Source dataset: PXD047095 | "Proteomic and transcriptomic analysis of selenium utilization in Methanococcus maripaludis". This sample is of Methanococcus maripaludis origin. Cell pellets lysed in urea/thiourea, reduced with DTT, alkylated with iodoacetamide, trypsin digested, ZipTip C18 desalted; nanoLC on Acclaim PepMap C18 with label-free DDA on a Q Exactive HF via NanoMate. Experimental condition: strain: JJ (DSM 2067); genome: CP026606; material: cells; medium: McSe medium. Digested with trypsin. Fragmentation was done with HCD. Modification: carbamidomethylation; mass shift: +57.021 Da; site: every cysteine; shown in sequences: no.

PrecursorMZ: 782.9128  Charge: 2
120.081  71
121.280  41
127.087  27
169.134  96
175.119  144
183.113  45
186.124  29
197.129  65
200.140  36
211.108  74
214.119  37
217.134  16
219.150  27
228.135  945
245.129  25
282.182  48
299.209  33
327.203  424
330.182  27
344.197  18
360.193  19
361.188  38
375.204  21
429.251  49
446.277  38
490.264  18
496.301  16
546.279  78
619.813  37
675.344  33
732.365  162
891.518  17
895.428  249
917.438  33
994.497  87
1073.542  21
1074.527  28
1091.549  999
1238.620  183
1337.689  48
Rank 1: LNVFPVYGGQSIDR (confidence 99%)
Mods: none | Molecular formula: C71H109N19O21 | Theoretical neutral mass: 1563.8045 Da | Cleavages seen: 9 of 13 | Residues whose order the peaks leave open: L1-N2, G9-Q10, S11-D13
What each peak is:
175.12 → y(1)
490.26 → y(4)
675.34 → y(6)
732.37 → y(7)
895.43 → y(8)
994.50 → y(9)
1091.55 → y(10)
546.28 → y(10)^2+
1238.62 → y(11)
619.81 → y(11)^2+
1337.69 → y(12)
228.14 → b(2)
327.20 → b(3)
1073.54 → y(10)-18
1074.53 → y(10)-17
211.11 → b(2)-17
200.14 → a(2)
299.21 → a(3)
169.13 → int. PV-28
186.12 → int. NV-28
197.13 → int. PV
214.12 → int. NV
217.13 → int. FP-28
245.13 → int. FP
344.20 → int. VFP
360.19 → int. PVY
361.19 → int. NVF
120.08 → immonium F